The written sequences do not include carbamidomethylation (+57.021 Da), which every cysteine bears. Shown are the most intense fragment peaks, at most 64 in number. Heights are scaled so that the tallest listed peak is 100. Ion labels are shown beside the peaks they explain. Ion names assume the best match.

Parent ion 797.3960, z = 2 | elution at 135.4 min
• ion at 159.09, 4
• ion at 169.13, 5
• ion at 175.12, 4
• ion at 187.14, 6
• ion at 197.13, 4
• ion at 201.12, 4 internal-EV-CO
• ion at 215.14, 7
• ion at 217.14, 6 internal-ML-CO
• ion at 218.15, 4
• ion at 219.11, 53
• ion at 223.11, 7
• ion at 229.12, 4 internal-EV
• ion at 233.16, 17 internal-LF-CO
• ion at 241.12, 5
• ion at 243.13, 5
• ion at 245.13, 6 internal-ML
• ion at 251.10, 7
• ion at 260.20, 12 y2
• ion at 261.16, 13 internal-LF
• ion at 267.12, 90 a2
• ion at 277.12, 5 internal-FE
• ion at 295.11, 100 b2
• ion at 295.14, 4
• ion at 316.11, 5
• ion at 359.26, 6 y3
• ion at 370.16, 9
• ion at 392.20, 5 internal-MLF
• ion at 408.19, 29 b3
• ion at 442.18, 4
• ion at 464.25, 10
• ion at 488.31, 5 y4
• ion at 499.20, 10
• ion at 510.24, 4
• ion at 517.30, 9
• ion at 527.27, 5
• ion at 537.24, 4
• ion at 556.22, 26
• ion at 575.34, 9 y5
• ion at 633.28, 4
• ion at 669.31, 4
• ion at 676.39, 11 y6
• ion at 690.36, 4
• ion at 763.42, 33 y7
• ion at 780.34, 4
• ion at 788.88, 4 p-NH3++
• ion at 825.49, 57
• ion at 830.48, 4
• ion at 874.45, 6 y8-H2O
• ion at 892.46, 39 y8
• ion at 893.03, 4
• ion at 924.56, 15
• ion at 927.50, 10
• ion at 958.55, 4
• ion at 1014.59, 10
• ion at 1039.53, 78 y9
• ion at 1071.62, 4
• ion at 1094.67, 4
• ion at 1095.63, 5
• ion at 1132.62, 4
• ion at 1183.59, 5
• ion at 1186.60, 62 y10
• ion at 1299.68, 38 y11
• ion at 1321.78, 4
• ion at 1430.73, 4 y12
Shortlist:
1) YMLFFESTSEVLK - 0.99
Modifications: none
Chemical formula: C75H112N14O22S
Precursor error: -1.4 ppm
Cleavages seen: 11 of 12
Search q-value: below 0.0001
Neutral mass: 1592.777 Da

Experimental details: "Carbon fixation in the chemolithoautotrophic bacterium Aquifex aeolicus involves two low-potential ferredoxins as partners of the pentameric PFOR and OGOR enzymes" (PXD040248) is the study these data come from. Derived from Aquifex aeolicus. Experimental condition: strain: VF5; material: cells; medium: SME mineral medium with thiosulfate under H2/CO2; time: late exponential phase; extract: total protein extract (5% SDS), S-Trap digestion. Protein digestion was performed with trypsin. Instrument: Q Exactive, HCD.